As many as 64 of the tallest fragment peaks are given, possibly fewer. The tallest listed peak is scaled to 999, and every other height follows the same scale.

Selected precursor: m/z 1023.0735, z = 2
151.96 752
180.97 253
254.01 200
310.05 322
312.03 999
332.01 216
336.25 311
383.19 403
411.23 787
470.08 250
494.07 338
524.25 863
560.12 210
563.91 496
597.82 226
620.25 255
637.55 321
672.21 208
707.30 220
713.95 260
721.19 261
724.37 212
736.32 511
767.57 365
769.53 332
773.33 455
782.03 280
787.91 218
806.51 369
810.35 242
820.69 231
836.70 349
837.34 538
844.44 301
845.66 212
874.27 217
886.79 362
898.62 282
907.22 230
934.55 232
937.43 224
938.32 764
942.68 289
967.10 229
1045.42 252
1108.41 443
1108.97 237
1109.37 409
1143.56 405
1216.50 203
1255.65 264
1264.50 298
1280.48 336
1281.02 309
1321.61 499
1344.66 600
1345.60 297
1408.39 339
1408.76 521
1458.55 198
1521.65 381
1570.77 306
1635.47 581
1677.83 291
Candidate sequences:
* TPIVLISGGVGLTPM(ox)VSM(ox)LK (0.99)
Mods: oxidation on M15 and oxidation on M18
Chemical formula: C91H161N21O27S2
Mass error: +0.6 ppm
Matched intensity: 33%
Protein match: Flavohemoprotein (hmp, P39662)
Organism: Cupriavidus necator
Order taken from the database: T1-I3, G9-V10, G11-L12, P14-V16, S17-K20
Identified fragments:
151.96 752 ?
180.97 253 b2-H2O
254.01 200 ?
310.05 322 ?
312.03 999 b3
332.01 216 ?
336.25 311 ?
383.19 403 ?
411.23 787 b4
470.08 250 ?
494.07 338 y4
524.25 863 b5
560.12 210 ?
563.91 496 ?
597.82 226 ?
620.25 255 ?
637.55 321 ?
672.21 208 ?
707.30 220 b7-NH3
713.95 260 ?
721.19 261 ?
724.37 212 b7
736.32 511 ?
767.57 365 ?
769.53 332 ?
773.33 455 ?
782.03 280 ?
787.91 218 ?
806.51 369 ?
810.35 242 a9
820.69 231 ?
836.70 349 ?
837.34 538 y7
844.44 301 ?
845.66 212 ?
874.27 217 ?
886.79 362 ?
898.62 282 ?
907.22 230 ?
934.55 232 ?
937.43 224 b10
938.32 764 y8
942.68 289 ?
967.10 229 ?
1045.42 252 ?
1108.41 443 y10
1108.97 237 ?
1109.37 409 ?
1143.56 405 ?
1216.50 203 ?
1255.65 264 ?
1264.50 298 y12
1280.48 336 ?
1281.02 309 ?
1321.61 499 y13
1344.66 600 ?
1345.60 297 ?
1408.39 339 ?
1408.76 521 y14
1458.55 198 ?
1521.65 381 y15
1570.77 306 ?
1635.47 581 ?
1677.83 291 ?

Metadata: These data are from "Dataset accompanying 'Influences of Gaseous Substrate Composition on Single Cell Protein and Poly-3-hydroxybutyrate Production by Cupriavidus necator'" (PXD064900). Sampled organism(s): Cupriavidus necator H16. Cell lysis and trypsin digestion by pressure cycling; nanoLC 240 min on Ultimate 3000 with Orbitrap Fusion Lumos, data-dependent OT-IT acquisition; label-free quantification in Proteome Discoverer. Recorded for this sample: strain: H16 (ATCC 17699); material: cell pellet; medium: defined minimal medium DSM 55 modified. The proteins underwent trypsin digestion. Measurements were performed with Orbitrap Fusion Lumos as the instrument. Fragment tolerance: 0.5 m/z.